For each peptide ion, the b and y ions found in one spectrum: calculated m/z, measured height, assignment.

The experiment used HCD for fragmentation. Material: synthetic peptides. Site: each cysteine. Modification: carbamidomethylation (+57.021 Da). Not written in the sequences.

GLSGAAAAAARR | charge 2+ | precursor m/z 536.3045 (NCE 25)
    171.113 / 0.25 b2
    175.119 / 1.00 y1
    258.145 / 0.12 b3
    308.188 / 0.05 y6 2+
    331.220 / 0.07 y2
    343.706 / 0.07 y7 2+
    379.225 / 0.05 y8 2+
    386.203 / 0.25 b5
    402.257 / 0.07 y3
    407.736 / 0.23 y9 2+
    449.249 / 0.04 b11 2+
    451.252 / 0.82 y10 2+
    457.241 / 0.14 b6
    473.294 / 0.16 y4
    544.331 / 0.32 y5
    599.315 / 0.07 b8
    615.369 / 0.34 y6
    686.406 / 0.36 y7
    757.443 / 0.05 y8
    814.464 / 0.07 y9
    897.490 / 0.71 b11
    901.496 / 0.07 y10

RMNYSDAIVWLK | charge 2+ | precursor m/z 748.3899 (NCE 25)
    147.113 / 0.28 y1
    260.197 / 0.39 y2
    419.679 / 0.01 b7 2+
    446.276 / 0.50 y3
    476.221 / 0.17 b8 2+
    525.755 / 0.29 b9 2+
    545.345 / 0.18 y4
    618.795 / 0.30 b10 2+
    675.337 / 0.09 b11 2+
    729.466 / 0.28 y6
    767.314 / 0.32 b6
    838.351 / 0.09 b7
    951.435 / 0.37 b8
    1050.504 / 1.00 b9
    1208.631 / 0.03 y10
    1236.583 / 0.44 b10
    1339.672 / 0.02 y11
    1349.667 / 0.28 b11

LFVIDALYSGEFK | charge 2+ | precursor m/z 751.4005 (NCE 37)
    147.113 / 0.06 y1
    261.160 / 1.00 b2
    294.181 / 0.23 y2
    360.228 / 0.14 b3
    423.224 / 0.04 y3
    480.245 / 0.16 y4
    567.277 / 0.32 y5
    730.341 / 0.27 y6
    843.425 / 0.11 y7
    914.462 / 0.15 y8
    1029.489 / 0.24 y9
    1142.573 / 0.17 y10
    1241.641 / 0.09 y11

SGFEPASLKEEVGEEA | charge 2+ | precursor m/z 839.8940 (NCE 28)
    145.061 / 0.03 b2
    219.098 / 0.26 y2
    292.129 / 0.91 b3
    348.140 / 0.04 y3
    405.162 / 0.11 y4
    421.172 / 0.64 b4
    504.230 / 0.09 y5
    518.225 / 0.04 b5
    588.283 / 0.04 b11 2+
    589.262 / 0.08 b6
    629.812 / 0.39 y12 2+
    633.273 / 0.02 y6
    637.817 / 0.02 b12 2+
    666.328 / 0.03 b13 2+
    676.294 / 0.06 b7
    694.333 / 0.03 y13 2+
    730.849 / 0.07 b14 2+
    762.315 / 0.01 y7
    789.378 / 0.11 b8
    795.370 / 0.08 b15 2+
    890.410 / 0.15 y8
    917.473 / 0.02 b9
    1003.494 / 0.09 y9
    1046.515 / 0.05 b10
    1090.526 / 0.16 y10
    1161.563 / 0.08 y11
    1175.558 / 0.15 b11
    1258.616 / 1.00 y12
    1274.626 / 0.23 b12
    1331.648 / 0.06 b13
    1387.659 / 0.04 y13
    1460.690 / 0.10 b14

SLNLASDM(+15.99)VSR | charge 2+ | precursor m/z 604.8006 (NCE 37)
    175.119 / 0.20 y1
    201.123 / 0.88 b2
    262.151 / 0.16 y2
    315.166 / 0.82 b3
    361.219 / 0.09 y3
    428.250 / 0.11 b4
    499.287 / 0.02 b5
    508.255 / 0.25 y4
    623.282 / 0.14 y5
    710.314 / 0.77 y6
    781.351 / 1.00 y7
    894.435 / 0.25 y8
    1008.478 / 0.23 y9

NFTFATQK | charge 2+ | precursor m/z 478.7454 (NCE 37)
    147.113 / 0.43 y1
    262.119 / 0.37 b2
    275.171 / 0.56 y2
    363.166 / 0.08 b3
    376.219 / 1.00 y3
    447.256 / 0.82 y4
    594.325 / 0.87 y5
    695.372 / 0.97 y6
    842.441 / 0.04 y7

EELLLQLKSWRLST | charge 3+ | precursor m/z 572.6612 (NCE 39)
    120.066 / 0.05 y1
    207.098 / 0.03 y2
    259.092 / 0.25 b2
    372.177 / 0.04 b3
    439.248 / 0.15 y7 2+
    476.283 / 0.12 y4
    495.790 / 0.07 y8 2+
    559.819 / 0.11 y9 2+
    616.362 / 0.37 y10 2+
    662.362 / 0.23 y5
    672.904 / 0.18 y11 2+
    729.446 / 0.05 y12 2+
    749.394 / 1.00 y6
    877.489 / 0.77 y7
    990.573 / 0.65 y8
    1118.632 / 0.22 y9
    1231.716 / 0.08 y10

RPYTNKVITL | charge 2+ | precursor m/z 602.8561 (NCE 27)
    233.150 / 0.62 y2
    254.161 / 0.03 b2
    346.234 / 0.12 y3
    380.709 / 0.06 b6 2+
    417.224 / 0.06 b3
    430.243 / 0.66 b7 2+
    486.785 / 1.00 b8 2+
    518.272 / 0.06 b4
    537.309 / 0.50 b9 2+
    632.315 / 0.12 b5
    760.410 / 0.44 b6
    859.478 / 0.69 b7
    972.562 / 0.56 b8

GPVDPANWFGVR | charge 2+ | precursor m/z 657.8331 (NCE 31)
    155.081 / 0.35 b2
    175.119 / 0.05 y1
    254.150 / 0.12 b3
    331.209 / 0.05 y3
    369.177 / 0.22 b4
    473.748 / 0.11 y8 2+
    478.277 / 0.06 y4
    531.262 / 0.02 y9 2+
    629.322 / 0.02 y11 2+
    664.357 / 0.07 y5
    778.399 / 0.06 y6
    849.437 / 0.08 y7
    946.489 / 1.00 y8
    1061.516 / 0.31 y9
    1160.585 / 0.09 y10

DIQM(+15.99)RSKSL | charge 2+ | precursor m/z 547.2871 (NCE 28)
    132.102 / 0.05 y1
    219.134 / 0.44 y2
    229.118 / 0.34 b2
    347.229 / 0.07 y3
    357.177 / 0.15 b3
    433.232 / 0.59 y7 2+
    434.261 / 0.07 y4
    438.224 / 0.44 b7 2+
    481.740 / 1.00 b8 2+
    489.774 / 0.54 y8 2+
    504.212 / 0.05 b4
    590.362 / 0.15 y5
    660.313 / 0.12 b5
    737.397 / 0.29 y6
    747.345 / 0.22 b6
    865.456 / 0.49 y7
    875.440 / 0.44 b7

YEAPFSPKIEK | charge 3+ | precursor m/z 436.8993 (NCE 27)
    147.113 / 0.07 y1
    276.155 / 0.03 y2
    293.113 / 0.30 b2
    307.697 / 0.03 y5 2+
    351.213 / 0.02 y6 2+
    364.150 / 0.04 b3
    389.239 / 0.03 y3
    424.747 / 0.04 y7 2+
    473.274 / 1.00 y8 2+
    508.792 / 0.65 y9 2+
    517.334 / 0.02 y4
    573.314 / 0.10 y10 2+
    614.387 / 0.16 y5
    701.419 / 0.19 y6
    848.488 / 0.17 y7
    945.540 / 0.07 y8

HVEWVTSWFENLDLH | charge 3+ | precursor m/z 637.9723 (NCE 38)
    156.077 / 1.00 y1
    237.135 / 0.21 b2
    269.161 / 0.28 y2
    306.161 / 0.03 y5 2+
    366.177 / 0.18 b3
    384.188 / 0.12 y3
    497.272 / 0.09 y4
    552.257 / 0.19 b4
    611.315 / 0.10 y5
    651.325 / 0.16 b5
    740.357 / 0.11 y6
    752.373 / 0.04 b6
    839.405 / 0.06 b7
    887.426 / 0.10 y7

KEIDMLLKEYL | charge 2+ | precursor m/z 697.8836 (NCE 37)
    132.102 / 0.30 y1
    258.145 / 0.52 b2
    295.165 / 0.63 y2
    371.229 / 0.52 b3
    486.256 / 0.30 b4
    550.805 / 0.26 b9 2+
    552.303 / 0.63 y4
    617.296 / 0.37 b5
    665.387 / 0.15 y5
    730.380 / 0.89 b6
    843.464 / 1.00 b7
    971.559 / 0.11 b8
    1024.538 / 0.07 y8
    1100.602 / 0.22 b9

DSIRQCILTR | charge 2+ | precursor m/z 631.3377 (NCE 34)
    175.119 / 0.45 y1
    203.066 / 0.05 b2
    276.167 / 0.08 y2
    380.674 / 0.04 b6 2+
    389.251 / 0.07 y3
    472.251 / 0.06 b4
    473.766 / 0.03 y7 2+
    502.335 / 0.04 y4
    530.308 / 0.04 y8 2+
    544.282 / 0.02 b9 2+
    573.824 / 1.00 y9 2+
    600.310 / 0.04 b5
    662.365 / 0.08 y5
    760.341 / 0.05 b6
    790.424 / 0.12 y6
    873.425 / 0.06 b7
    986.509 / 0.05 b8
    1087.556 / 0.04 b9